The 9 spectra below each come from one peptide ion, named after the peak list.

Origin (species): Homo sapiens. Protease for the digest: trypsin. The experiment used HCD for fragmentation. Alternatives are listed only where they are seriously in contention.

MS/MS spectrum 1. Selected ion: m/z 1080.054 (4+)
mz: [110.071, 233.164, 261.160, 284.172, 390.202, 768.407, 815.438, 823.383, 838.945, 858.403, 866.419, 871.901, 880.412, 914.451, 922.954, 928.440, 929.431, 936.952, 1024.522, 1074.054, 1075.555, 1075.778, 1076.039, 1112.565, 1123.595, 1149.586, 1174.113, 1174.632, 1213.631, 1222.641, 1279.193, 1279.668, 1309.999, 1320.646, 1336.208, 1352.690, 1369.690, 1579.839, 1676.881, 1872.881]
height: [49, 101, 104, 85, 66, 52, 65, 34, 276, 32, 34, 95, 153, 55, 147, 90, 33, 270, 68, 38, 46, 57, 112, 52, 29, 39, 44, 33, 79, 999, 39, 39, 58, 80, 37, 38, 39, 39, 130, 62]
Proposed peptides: {"LFEYKEDSKLDYNNIPTVVFSHPPIGTVGLTEDEAIHK selected as M+1": 0.90}
PTMs: none
Chemical formula: C197H299N47O62
Cleavages seen: 14 of 37
Protein: Glutathione reductase, mitochondrial (GSR, P00390)
Protein positions: 397-434
Order not shown by the fragments: L1-F2, Y4-N13, F20-H22, P24-I25, G26-V28, G29-I36, H37-K38
Peak annotations:
110.071 immonium H
233.164 a_2
261.160 b_2
284.172 y_2
390.202 b_3
815.438 y_23^3
823.383 b_13^2
838.945 y_16^2
871.901 b_14-17^2
880.412 b_14^2
928.440 b_15-17^2
936.952 b_15^2
1024.522 y_19^2
1074.054 y_20^2
1075.555 parent-17^4
1112.565 y_10
1123.595 y_21^2
1174.113 y_22^2
1213.631 y_23-18^2
1222.641 y_23^2
1279.193 y_24^2
1320.646 b_22^2
1336.208 y_25^2
1352.690 y_36^3
1369.690 y_13
1579.839 y_15
1676.881 y_16
1872.881 b_15

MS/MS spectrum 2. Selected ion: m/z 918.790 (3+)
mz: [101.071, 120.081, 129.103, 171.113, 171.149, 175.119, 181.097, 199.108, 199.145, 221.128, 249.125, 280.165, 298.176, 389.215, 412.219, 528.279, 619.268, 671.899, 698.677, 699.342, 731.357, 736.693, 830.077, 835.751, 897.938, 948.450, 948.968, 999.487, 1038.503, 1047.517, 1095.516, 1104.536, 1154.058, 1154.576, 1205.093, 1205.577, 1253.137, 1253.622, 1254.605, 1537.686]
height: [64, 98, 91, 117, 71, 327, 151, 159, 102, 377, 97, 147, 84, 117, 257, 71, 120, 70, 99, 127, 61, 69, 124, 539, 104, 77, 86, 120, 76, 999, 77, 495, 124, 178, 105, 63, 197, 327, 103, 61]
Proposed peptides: {"TFPTVNPTTGEVIGHVAEGDRADVDR selected as M+1": 0.90}
PTMs: none
Chemical formula: C117H185N35O42
Cleavages seen: 8 of 25
Protein: Aldehyde dehydrogenase X, mitochondrial (ALDH1B1, P30837)
Protein positions: 53-78
Order not shown by the fragments: T1-F2, P3-T4, P7-T8, G10-D23, V24-D25
Peak annotations:
120.081 immonium F
171.113 internal-IG
175.119 y_1
181.097 internal-PT-18
199.108 internal-PT
221.128 a_2
249.125 b_2
280.165 internal-PTV-18
298.176 internal-PTV
389.215 y_3
412.219 internal-PTVN
528.279 b_5-18
835.751 y_24^3
897.938 y_17^2
948.450 y_18^2
999.487 b_10-17
1038.503 y_20-18^2
1047.517 y_20^2
1095.516 y_21-18^2
1104.536 y_21^2
1154.058 y_22^2
1253.137 y_24^2

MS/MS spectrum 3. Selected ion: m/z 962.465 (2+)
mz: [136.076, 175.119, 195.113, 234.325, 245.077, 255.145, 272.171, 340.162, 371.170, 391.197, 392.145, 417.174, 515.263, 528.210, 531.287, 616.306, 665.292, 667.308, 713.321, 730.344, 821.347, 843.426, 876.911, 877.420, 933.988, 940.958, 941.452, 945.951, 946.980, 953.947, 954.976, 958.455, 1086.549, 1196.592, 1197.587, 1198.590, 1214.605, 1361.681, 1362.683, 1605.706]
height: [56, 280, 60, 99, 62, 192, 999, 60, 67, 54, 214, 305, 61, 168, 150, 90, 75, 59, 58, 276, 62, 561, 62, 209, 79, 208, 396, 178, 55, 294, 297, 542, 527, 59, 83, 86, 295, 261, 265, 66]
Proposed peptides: {"[Carbamyl]-KFDEFQKDLNTNEPR": 0.99}
PTMs: carbamylation on the N-terminus
Chemical formula: C83H126N24O29
Cleavages seen: 11 of 14
Protein: Spectrin alpha chain, erythrocytic 1 (SPTA1, P02549)
Protein positions: 1119-1133
Order not shown by the fragments: F2-E4, N12-E13
Peak annotations:
175.119 y_1
245.077 internal-DE
255.145 y_2-17
272.171 y_2
392.145 internal-FDE
417.174 b_3-17
515.263 y_4
616.306 y_5
713.321 y_6-17
730.344 y_6
821.347 b_6-17
843.426 y_7
876.911 y_14^2
953.947 parent-17^2
958.455 y_8
1086.549 y_9
1196.592 y_10-18
1197.587 y_10-17
1198.590 y_10-17 isotope
1214.605 y_10
1361.681 y_11
1362.683 y_11 isotope

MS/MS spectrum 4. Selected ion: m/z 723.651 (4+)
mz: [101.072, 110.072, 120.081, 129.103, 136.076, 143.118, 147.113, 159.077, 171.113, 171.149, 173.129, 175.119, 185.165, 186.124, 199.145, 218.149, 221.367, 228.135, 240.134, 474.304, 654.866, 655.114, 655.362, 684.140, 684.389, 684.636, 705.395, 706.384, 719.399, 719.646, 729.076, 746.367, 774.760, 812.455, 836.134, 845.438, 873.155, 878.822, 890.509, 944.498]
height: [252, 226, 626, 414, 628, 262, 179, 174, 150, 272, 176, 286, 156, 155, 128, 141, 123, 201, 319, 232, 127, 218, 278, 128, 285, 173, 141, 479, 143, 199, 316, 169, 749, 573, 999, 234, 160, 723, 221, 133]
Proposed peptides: {"GTVQALHATGARVVAVSRTQADLDSLVR": 0.90}
PTMs: none
Chemical formula: C122H211N41O40
Cleavages seen: 9 of 27
Protein: L-xylulose reductase (DCXR, Q7Z4W1)
Protein positions: 22-49
Order not shown by the fragments: G1-T2, T9-D24, S25-V27
Peak annotations:
101.072 immonium Q
110.072 immonium H
143.118 internal-VA-28
159.077 b_2
171.113 internal-VA
171.149 internal-VV-28
175.119 y_1
199.145 internal-VV
228.135 internal-VQ
240.134 b_3-18
474.304 y_4
705.395 y_20^3
719.399 parent-17^4
719.646 parent-17^4 isotope
729.076 y_21^3
774.760 y_22^3
812.455 y_23^3
836.134 y_24^3
878.822 y_25^3

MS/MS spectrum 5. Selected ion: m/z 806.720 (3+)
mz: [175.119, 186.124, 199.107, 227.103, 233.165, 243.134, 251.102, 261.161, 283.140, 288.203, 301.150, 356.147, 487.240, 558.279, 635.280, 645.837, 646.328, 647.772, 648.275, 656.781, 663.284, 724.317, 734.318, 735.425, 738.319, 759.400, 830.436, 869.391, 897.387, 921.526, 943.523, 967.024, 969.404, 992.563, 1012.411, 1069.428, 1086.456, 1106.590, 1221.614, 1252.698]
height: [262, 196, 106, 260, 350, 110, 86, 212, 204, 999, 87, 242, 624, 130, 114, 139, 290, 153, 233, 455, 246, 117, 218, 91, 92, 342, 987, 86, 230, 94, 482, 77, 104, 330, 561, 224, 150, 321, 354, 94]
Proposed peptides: {"[Carbamyl]-GYRQDAYDGKDYIALNEDLR": 0.90}
PTMs: carbamylation on the N-terminus
Chemical formula: C104H156N30O37
Cleavages seen: 12 of 19
Protein: HLA class I histocompatibility antigen, A alpha chain (HLA-A, P04439)
Protein positions: 136-155
Order not shown by the fragments: G1-D5, L15-D18
Peak annotations:
175.119 y_1
186.124 internal-GK
288.203 y_2
301.150 internal-DGK
647.772 b_11-18^2
648.275 b_11-17^2
656.781 b_11^2
663.284 b_5
734.318 b_6
738.319 b_12^2
759.400 y_6
830.436 y_7
869.391 a_7
897.387 b_7
943.523 y_8
1012.411 b_8
1069.428 b_9
1106.590 y_9
1221.614 y_10

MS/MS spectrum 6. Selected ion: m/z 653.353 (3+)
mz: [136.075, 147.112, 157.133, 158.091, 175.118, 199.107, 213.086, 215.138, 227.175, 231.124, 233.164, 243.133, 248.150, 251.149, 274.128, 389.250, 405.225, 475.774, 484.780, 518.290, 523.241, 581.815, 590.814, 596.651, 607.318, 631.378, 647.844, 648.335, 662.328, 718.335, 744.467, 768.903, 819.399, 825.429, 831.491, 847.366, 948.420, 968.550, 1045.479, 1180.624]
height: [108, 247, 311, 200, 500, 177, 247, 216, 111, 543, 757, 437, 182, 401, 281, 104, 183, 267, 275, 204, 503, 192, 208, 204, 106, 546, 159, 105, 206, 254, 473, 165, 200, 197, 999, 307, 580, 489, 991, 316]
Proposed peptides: {"[Carbamyl]-KHLEINPDHSIIETLR": 0.99}
PTMs: carbamylation on the N-terminus
Chemical formula: C85H140N26O27
Cleavages seen: 10 of 15
Protein: Heat shock protein HSP 90-alpha (HSP90AA1, P07900)
Protein positions: 632-647
Order not shown by the fragments: K1-L3, E4-I5, P7-D8, T14-L15
Peak annotations:
158.091 y_1-17
175.118 y_1
213.086 internal-PD
215.138 internal-TL
227.175 internal-II
243.133 internal-LE
251.149 internal-HL
389.250 y_3
405.225 b_3-17
475.774 y_8-18^2
484.780 y_8^2
518.290 y_4
581.815 y_10-18^2
590.814 y_10^2
631.378 y_5
647.844 y_11^2
744.467 y_6
768.903 y_13^2
831.491 y_7
968.550 y_8
1180.624 y_10

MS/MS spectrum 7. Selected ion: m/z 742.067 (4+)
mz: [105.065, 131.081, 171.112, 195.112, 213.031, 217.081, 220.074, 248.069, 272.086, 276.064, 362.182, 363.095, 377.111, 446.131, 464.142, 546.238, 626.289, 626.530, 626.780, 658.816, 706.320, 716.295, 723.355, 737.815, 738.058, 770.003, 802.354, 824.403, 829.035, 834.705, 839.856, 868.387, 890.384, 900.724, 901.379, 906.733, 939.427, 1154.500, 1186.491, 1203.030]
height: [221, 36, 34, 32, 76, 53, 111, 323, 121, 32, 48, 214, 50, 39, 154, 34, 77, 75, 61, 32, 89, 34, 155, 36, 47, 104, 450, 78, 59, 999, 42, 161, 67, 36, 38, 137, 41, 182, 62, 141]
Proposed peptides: {"SC[Carbamidomethyl]DTPPPC[Carbamidomethyl]PRC[Carbamidomethyl]PEPKSC[Carbamidomethyl]DTPPPC[Carbamidomethyl]PR": 0.90}
PTMs: carbamidomethylation on C2, carbamidomethylation on C8, carbamidomethylation on C11, carbamidomethylation on C17 and carbamidomethylation on C23
Chemical formula: C120H189N37O41S5
Cleavages seen: 10 of 24
Protein: Immunoglobulin heavy constant gamma 3 (IGHG3, P01860)
Protein positions: 119-143
Order not shown by the fragments: S1-C2, P7-E13, P14-K15, S16-C17, P20-R25
Peak annotations:
195.112 internal-PP
217.081 internal-DT
220.074 a_2
248.069 b_2
276.064 internal-C[Carbamidomethyl]D
362.182 y_6^2
363.095 b_3
377.111 internal-C[Carbamidomethyl]DT
446.131 b_4-18
464.142 b_4
706.320 y_12^2
723.355 y_6
770.003 y_19^3
802.354 y_20^3
824.403 y_7
834.705 y_21^3
868.387 y_22^3
890.384 b_15^2
906.733 y_23^3
939.427 y_8
1154.500 y_19^2
1186.491 y_10
1203.030 y_20^2

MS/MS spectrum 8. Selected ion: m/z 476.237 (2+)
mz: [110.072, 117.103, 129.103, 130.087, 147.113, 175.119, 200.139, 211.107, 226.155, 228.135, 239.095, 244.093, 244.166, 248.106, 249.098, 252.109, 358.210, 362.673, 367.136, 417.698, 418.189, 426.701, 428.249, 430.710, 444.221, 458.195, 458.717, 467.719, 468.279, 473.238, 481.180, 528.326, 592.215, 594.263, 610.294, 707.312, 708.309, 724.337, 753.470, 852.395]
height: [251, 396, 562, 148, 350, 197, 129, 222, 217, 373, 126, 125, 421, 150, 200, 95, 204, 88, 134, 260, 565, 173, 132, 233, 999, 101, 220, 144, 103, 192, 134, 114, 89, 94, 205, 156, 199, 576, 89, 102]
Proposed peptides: {"VQNHDNPK": 0.99}
PTMs: none
Chemical formula: C39H62N14O14
Cleavages seen: 7 of 7
Protein: Iron-sulfur clusters transporter ABCB7, mitochondrial (ABCB7, O75027)
Protein positions: 712-719
Order not shown by the fragments: none
Peak annotations:
110.072 immonium H
129.103 y_1-18
130.087 y_1-17
147.113 y_1
200.139 a_2
211.107 b_2-17
226.155 y_2-18
228.135 b_2
244.166 y_2
252.109 internal-NH
358.210 y_3
362.673 y_6^2
367.136 internal-NHD
417.698 y_7-18^2
418.189 y_7-17^2
426.701 y_7^2
467.719 parent-17^2
473.238 y_4
481.180 internal-NHDN
594.263 b_5
610.294 y_5
707.312 y_6-17
708.309 b_6
724.337 y_6
852.395 y_7

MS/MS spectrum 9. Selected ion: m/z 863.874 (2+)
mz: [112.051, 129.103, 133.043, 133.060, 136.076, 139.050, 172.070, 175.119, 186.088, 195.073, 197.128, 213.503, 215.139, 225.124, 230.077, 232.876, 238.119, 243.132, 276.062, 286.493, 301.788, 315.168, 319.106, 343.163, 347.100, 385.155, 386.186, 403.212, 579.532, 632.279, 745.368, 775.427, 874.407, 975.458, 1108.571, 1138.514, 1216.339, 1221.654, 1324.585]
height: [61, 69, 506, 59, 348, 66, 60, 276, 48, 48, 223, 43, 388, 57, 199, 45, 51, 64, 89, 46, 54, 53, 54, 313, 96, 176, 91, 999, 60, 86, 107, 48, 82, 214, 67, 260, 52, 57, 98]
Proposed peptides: {"EIC[Carbamidomethyl]N[Deamidated]AYTELNDPMR": 0.99}
PTMs: carbamidomethylation on C3 and deamidation on N4
Chemical formula: C71H111N19O27S2
Cleavages seen: 9 of 13
Protein: Lysine--tRNA ligase (KARS1, Q15046)
Protein positions: 494-507
Order not shown by the fragments: E1-I2, N4-A5, N10-D11, P12-M13
Peak annotations:
133.043 immonium C(cam)
136.076 immonium Y
175.119 y_1
215.139 a_2
225.124 b_2-18
230.077 internal-ND
243.132 b_2
276.062 internal-C[Carbamidomethyl]N[Deamidated]
343.163 internal-LND
347.100 internal-C[Carbamidomethyl]N[Deamidated]A
385.155 b_3-18
386.186 y_3-17
403.212 y_3
632.279 y_5
745.368 y_6
874.407 y_7
975.458 y_8
1138.514 y_9
1324.585 y_11